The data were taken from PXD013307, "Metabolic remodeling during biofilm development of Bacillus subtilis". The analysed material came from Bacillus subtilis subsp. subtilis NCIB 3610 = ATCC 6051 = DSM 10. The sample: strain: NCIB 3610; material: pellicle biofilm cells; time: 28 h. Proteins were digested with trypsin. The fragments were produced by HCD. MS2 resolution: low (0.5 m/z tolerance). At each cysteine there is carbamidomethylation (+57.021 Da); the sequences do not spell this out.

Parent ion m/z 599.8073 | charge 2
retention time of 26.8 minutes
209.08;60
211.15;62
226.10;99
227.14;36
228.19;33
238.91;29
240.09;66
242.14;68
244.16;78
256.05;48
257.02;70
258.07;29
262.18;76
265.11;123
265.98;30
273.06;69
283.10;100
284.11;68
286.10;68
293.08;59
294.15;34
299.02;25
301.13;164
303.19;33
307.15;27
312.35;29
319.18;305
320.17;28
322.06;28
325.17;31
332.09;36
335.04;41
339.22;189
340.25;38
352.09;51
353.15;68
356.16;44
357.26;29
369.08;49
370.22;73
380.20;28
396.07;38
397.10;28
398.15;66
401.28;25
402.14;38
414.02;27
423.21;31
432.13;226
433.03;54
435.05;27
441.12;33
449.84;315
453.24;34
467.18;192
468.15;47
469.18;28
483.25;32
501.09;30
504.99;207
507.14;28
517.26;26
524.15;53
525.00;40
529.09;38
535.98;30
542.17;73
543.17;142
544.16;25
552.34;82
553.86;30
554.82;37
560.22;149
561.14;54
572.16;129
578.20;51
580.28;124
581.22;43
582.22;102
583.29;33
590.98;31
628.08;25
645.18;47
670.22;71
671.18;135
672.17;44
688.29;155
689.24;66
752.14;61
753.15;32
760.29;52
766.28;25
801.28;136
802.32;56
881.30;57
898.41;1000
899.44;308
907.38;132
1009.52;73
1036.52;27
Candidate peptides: {"GDQPLQQIGDK": "99%"}
Chemical formula: C50H83N15O19
Calculated mass: 1197.5990 Da
Explained intensity: 49%
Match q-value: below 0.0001
Protein: HTH-type transcriptional regulator MhqR (mhqR, O31672)
Residues: 47-57
Observed mass: 1197.600 Da
Stretches of unproven order: G1-Q3, D10-K11
Peak identities: 262.18 [y2], 319.18 [y3], 432.13 [y4], 560.22 [y5], 688.29 [y6], 801.28 [y7], 898.41 [y8], 449.84 [y8^2+], 301.13 [b3], 398.15 [b4], 543.17 [y5-NH3], 671.18 [y6-NH3], 504.99 [y9-H2O^2+], 283.10 [b3-H2O], 273.06 [a3], 433.03 [y4 iso1], 544.16 [y5-NH3 iso1], 561.14 [y5 iso1], 672.17 [y6-NH3 iso1], 689.24 [y6 iso1], 802.32 [y7 iso1], 899.44 [y8 iso1]